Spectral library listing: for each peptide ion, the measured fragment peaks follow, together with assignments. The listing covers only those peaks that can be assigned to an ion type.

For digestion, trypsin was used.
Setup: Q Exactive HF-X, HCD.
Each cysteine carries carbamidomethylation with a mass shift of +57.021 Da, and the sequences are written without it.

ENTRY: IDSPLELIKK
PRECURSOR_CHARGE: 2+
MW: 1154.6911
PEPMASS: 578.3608
ProductMz,RA,Annotation
102.057,18,immonium E
129.104,64,y(1)-H2O
130.088,22,y(1)-NH3
147.115,43,y(1)
157.099,11,internal SP-CO
183.152,12,internal PL-CO
185.094,9,internal SP
201.126,44,a(2)
203.069,10,internal DS
211.148,8,internal PL
215.142,29,internal LE-CO
229.121,100,b(2)
243.137,10,internal LE
275.211,22,y(2)
316.155,21,b(3)
340.193,11,internal PLE
388.297,12,y(3)
420.787,52,y(7)++
427.223,8,internal SPLE
453.278,15,internal PLEL
455.299,25,y(8)-H2O++
464.304,75,y(8)++
501.384,13,y(4)
512.813,8,y(9)-H2O++
521.817,11,y(9)++
566.361,10,internal PLELI
569.358,20,precursor-H2O++
630.431,22,y(5)
655.337,14,b(6)
743.516,20,y(6)
768.427,9,b(7)
840.568,66,y(7)
927.599,60,y(8)
1024.618,8,y(9)-H2O
1042.629,58,y(9)
//
Confidence: 99%

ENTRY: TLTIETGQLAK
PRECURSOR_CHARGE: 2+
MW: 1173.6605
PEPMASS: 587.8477
ProductMz,RA,Annotation
101.073,9,immonium Q
102.057,3,immonium E
129.104,7,y(1)-H2O
130.088,3,y(1)-NH3
141.067,2,internal TG-H2O
147.115,6,y(1)
159.079,2,internal TG
187.147,100,a(2)
197.131,4,b(2)-H2O
200.142,5,y(2)-H2O
215.142,36,b(2)
287.140,3,internal TGQ
298.180,11,b(3)-H2O
316.191,10,b(3)
331.238,4,y(3)
411.267,3,b(4)-H2O
516.323,6,y(5)
578.836,6,precursor-H2O++
617.370,15,y(6)
728.403,5,y(7)-H2O
746.414,28,y(7)
859.499,13,y(8)
960.548,31,y(9)
//
Confidence: 99%